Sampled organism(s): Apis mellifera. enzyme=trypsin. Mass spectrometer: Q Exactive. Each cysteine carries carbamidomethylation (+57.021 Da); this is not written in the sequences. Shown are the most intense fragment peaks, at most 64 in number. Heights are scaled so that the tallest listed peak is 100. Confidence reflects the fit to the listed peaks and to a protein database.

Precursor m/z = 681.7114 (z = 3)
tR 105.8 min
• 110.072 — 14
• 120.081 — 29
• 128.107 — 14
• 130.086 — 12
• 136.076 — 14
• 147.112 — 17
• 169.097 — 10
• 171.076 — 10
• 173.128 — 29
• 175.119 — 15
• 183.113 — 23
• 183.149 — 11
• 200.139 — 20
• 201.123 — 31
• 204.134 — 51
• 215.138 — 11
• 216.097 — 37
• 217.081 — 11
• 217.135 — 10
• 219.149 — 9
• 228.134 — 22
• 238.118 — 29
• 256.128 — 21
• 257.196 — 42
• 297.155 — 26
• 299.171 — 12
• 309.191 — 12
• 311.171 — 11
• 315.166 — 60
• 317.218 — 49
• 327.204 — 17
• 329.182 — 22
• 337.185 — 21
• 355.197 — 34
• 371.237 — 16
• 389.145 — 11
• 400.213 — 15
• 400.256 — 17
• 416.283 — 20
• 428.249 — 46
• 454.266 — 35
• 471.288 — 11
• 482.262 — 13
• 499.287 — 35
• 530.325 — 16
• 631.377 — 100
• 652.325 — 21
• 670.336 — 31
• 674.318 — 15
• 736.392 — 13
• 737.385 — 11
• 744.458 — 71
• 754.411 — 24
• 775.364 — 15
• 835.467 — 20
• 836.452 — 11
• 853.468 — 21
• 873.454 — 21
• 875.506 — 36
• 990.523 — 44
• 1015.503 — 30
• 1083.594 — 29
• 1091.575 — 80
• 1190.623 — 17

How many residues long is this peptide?
20 residues.

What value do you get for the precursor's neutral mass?
It is 2042.112 Da, since (m/z − 1.00728) × 3 gives that value.

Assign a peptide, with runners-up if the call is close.
VTNIAPGTVVTDMITNVLGK (confident)

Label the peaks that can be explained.
631.377 (y6), 1091.575 (y10), 744.458 (y7), 315.166 (b3), 204.134 (y2), 317.218 (y3), 428.249 (b4), 990.523 (y9), 216.097 (int. TN), 875.506 (y8), 499.287 (b5), 454.266 (int. PGTVV), 355.197 (int. PGTV), 201.123 (b2), 173.128 (a2), 238.118 (int. PGT-H2O), 297.155 (b3-H2O), 754.411 (b8), 183.113 (b2-H2O), 228.134 (int. NI), 329.182 (int. TNI), 256.128 (int. PGT), 416.283 (y4), 835.467 (b9-H2O), 200.139 (int. NI-CO), 400.256 (a4), 327.204 (int. NVL), 147.112 (y1), 530.325 (y5), 482.262 (b5-NH3), 736.392 (b8-H2O), 130.086 (y1-NH3), 299.171 (int. NIA), 836.452 (b9-NH3), 737.385 (b8-NH3), 311.171 (int. TNI-H2O), 215.138 (int. IT), 217.081 (int. TD), 169.097 (int. AP)

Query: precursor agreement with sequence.
The calculated value is m/z 681.7100, and the resulting error is +2.1 ppm.

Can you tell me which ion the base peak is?
m/z 631.377 is y6: the last 6 residues (TNVLGK), charge 1+.

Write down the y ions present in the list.
y1, y2, y3, y4, y5, y6, y7, y8, y9 and y10.

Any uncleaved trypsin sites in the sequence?
Zero missed sites.